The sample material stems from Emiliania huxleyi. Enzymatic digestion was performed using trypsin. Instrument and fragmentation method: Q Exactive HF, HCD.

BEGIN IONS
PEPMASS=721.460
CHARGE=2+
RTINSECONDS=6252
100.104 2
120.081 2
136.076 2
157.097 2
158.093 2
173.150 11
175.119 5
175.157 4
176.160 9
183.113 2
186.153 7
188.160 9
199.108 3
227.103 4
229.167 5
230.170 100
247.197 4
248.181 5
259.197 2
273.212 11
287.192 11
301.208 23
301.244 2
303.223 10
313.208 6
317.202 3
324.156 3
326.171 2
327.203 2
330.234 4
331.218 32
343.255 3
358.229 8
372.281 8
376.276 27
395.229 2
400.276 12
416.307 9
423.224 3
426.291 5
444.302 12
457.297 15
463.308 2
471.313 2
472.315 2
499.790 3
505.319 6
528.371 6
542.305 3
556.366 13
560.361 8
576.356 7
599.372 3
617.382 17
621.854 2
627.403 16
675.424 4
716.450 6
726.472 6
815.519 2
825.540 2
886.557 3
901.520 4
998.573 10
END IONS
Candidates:
  (+229.16)-AVGVAVVGPSK(+229.16), 99%
Modified residues: a TMT 6/10/11-plex tag on the N-terminus and a TMT 6/10/11-plex tag on K11 | Chemical formula: C60[13C]8H118N14[15N]2O17 | Calculated monoisotopic mass: 1440.9070 Da | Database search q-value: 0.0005 | Observed mass: 1440.905 Da | Order not fixed by the main ion series: none
Fragment assignments: [(230.170, "whole tag"), (273.212, "a1"), (301.208, "b1"), (327.203, "VGVA internal"), (372.281, "a2"), (376.276, "y1"), (400.276, "b2"), (457.297, "b3"), (463.308, "y2"), (528.371, "a4"), (556.366, "b4"), (560.361, "y3"), (599.372, "y4-H2O"), (617.382, "y4"), (627.403, "b5"), (716.450, "y5"), (726.472, "b6"), (815.519, "y6"), (825.540, "b7"), (886.557, "y7")]
Looks chimeric with: (+229.16)-TLPPEVAEK(+229.16) (2+), giving b2 444.302, y2 505.319, y3 576.356, y4 675.424, y6 901.520, y7 998.573